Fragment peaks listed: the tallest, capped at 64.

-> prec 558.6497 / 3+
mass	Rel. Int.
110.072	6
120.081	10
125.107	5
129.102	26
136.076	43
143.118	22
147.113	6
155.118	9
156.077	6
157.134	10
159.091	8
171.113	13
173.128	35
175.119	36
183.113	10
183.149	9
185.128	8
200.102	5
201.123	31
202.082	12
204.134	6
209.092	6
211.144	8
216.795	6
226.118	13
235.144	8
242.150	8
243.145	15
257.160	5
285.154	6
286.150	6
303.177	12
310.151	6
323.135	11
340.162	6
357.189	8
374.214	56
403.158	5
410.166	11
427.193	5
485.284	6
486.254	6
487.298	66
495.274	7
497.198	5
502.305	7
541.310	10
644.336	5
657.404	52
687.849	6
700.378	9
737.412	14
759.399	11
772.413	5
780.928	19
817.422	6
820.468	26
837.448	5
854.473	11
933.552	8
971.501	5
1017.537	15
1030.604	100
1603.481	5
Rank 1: LSSNNKPLYVALAQR, almost certain
Chemical formula: C74H124N22O22
Monoisotopic mass: 1672.9261 Da
Precursor mass error: +0.7 ppm
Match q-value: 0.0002
Protein: Polyadenylate-binding protein (A0A0F7SJR2)
Residues: 370-384
Interpreted peaks: 1030.604 y9 | 487.298 y4 | 374.214 y3 | 657.404 y6 | 136.076 imm(Y) | 175.119 y1 | 173.128 a2 | 201.123 b2 | 820.468 y7 | 143.118 internal VA-28 | 780.928 y14^2+ | 243.145 internal NK | 1017.537 b9 | 737.412 y13^2+ | 171.113 internal VA | 202.082 internal SN | 303.177 y2 | 854.473 b8 | 157.134 internal AL-28 | 183.113 b2-18 | 541.310 y5-17 | 183.149 internal PL-28 | 933.552 y8 | 211.144 internal PL | 185.128 internal AL | 357.189 y3-17 | 502.305 internal KPLY | 286.150 y2-17 | 403.158 internal SSNN | 837.448 b8-17 | 644.336 b6 | 200.102 internal AQ | 772.413 y14-17^2+

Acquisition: The sample was sourced from Phaffia rhodozyma. Proteins were extracted from 12 h cultures in urea buffer, alkylated with iodoacetamide, digested with trypsin and desalted on C18. K-ε-GG peptides were enriched by antibody. Analysis used nanoLC C18 on a Q Exactive HF-X in positive mode, DDA top20 with HCD. Experimental condition: strain: CBS 6938; material: cells; time: 12 h culture; extract: K-ε-GG ubiquitin remnant peptide enrichment. The sample was digested using trypsin. MS2 spectra: HCD, acquired on Q Exactive HF-X.